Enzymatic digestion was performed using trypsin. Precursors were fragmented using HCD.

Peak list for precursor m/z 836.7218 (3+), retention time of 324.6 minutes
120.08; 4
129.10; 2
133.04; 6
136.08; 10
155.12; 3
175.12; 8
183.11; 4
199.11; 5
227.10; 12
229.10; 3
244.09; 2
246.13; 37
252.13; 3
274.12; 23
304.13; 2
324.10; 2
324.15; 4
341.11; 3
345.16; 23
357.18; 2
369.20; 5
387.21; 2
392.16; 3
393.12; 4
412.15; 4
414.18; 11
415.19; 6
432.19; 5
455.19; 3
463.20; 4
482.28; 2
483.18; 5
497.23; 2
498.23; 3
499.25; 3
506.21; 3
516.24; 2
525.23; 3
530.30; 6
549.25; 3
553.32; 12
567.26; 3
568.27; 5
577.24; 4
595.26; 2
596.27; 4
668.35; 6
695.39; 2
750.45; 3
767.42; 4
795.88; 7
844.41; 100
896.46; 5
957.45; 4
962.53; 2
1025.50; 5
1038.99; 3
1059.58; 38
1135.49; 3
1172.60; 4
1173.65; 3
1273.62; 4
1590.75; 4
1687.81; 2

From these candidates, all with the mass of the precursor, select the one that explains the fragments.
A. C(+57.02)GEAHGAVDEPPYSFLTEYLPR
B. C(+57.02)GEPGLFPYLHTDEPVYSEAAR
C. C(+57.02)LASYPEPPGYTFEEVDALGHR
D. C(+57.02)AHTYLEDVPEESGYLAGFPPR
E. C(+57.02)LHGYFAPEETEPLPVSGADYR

C(+57.02)LASYPEPPGYTFEEVDALGHR, choice C. Number of matched b and y ions: 1 for A, 1 for B, 18 for C, 1 for D and 2 for E.

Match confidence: 0.99
Annotated peaks:
- 175.12: y1
- 369.20: y3
- 482.28: y4
- 553.32: y5
- 668.35: y6
- 767.42: y7
- 896.46: y8
- 1025.50: y9
- 1273.62: y11
- 1590.75: y14
- 795.88: y14²⁺
- 1687.81: y15
- 844.41: y15²⁺
- 957.45: y17²⁺
- 1038.99: y18²⁺
- 274.12: b2
- 345.16: b3
- 432.19: b4
- 414.18: b4-H2O
- 577.24: b5-H2O
- 133.04: a1
- 246.13: a2
- 199.11: int(PE-CO)
- 227.10: int(PE)
- 252.13: int(PPG)
- 324.15: int(PEP)
- 357.18: int(DALG)
- 415.19: int(PPGY)
- 516.24: int(PPGYT)
- 120.08: Imm-F
- 136.08: Imm-Y